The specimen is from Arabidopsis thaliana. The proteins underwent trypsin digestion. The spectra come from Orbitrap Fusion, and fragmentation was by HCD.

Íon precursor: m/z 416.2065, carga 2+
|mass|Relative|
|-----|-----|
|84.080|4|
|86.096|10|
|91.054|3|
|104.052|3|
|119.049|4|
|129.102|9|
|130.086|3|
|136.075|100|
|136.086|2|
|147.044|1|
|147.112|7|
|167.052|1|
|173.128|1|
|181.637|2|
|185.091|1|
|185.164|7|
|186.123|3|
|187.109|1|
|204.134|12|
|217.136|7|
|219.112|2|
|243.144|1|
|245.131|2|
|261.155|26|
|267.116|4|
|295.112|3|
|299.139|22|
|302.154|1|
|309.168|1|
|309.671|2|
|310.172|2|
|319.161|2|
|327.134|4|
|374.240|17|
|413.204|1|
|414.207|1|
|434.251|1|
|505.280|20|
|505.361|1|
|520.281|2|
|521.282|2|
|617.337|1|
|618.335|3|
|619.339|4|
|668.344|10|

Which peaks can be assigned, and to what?
imm(Y) = 136.075, y3+ = 261.155, a2+ = 299.139, y5+ = 505.280, y4+ = 374.240, y2+ = 204.134, y6+ = 668.344, imm(L/I) = 86.096, y1-H2O+ = 129.102, y1+ = 147.112, internal ML-CO = 217.136, imm(K-NH3) = 84.080, internal YM-CO = 267.116, b2+ = 327.134, internal YM = 295.112, y2-H2O+ = 186.123, y1-NH3+ = 130.086, imm(M) = 104.052, internal ML = 245.131, internal MLG = 302.154, y3-H2O+ = 243.144, y2-NH3+ = 187.109

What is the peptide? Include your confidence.
  YYMLGGK, probability 99%

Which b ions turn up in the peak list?
b2.